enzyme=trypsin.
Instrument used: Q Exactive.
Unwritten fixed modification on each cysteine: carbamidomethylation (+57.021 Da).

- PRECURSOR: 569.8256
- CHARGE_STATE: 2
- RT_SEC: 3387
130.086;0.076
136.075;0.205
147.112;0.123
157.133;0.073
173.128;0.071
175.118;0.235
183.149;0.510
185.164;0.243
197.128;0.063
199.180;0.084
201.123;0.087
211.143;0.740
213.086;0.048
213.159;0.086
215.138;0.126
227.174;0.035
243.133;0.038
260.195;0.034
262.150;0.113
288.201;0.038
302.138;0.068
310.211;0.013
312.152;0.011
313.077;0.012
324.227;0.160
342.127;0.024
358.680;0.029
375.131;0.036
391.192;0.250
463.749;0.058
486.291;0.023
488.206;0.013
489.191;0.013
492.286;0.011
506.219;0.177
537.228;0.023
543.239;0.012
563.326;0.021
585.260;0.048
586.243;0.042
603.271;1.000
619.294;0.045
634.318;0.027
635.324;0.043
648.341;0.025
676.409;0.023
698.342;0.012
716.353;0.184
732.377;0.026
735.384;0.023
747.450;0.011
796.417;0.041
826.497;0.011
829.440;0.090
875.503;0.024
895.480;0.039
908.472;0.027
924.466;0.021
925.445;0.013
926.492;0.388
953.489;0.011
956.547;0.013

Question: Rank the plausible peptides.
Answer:
* IVPIIPDESR	confident, 99%

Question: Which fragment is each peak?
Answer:
m/z 175.12: y1
m/z 183.15: int. PI-CO
m/z 185.16: a2
m/z 197.13: int. VP
m/z 199.18: int. II-CO
m/z 211.14: int. PI
m/z 213.09: int. PD
m/z 213.16: b2
m/z 227.17: int. II
m/z 262.15: y2
m/z 302.14: y5++
m/z 310.21: b3
m/z 324.23: int. PII
m/z 342.13: int. PDE
m/z 358.68: y6++
m/z 391.19: y3
m/z 463.75: y8++
m/z 488.21: y4-H2O
m/z 489.19: y4-NH3
m/z 506.22: y4
m/z 585.26: y5-H2O
m/z 586.24: y5-NH3
m/z 603.27: y5
m/z 698.34: y6-H2O
m/z 716.35: y6
m/z 829.44: y7
m/z 908.47: y8-H2O
m/z 926.49: y8

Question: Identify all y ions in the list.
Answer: y1, y2, y3, y4, y5, y6, y7 and y8.

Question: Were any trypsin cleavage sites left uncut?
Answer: It has none.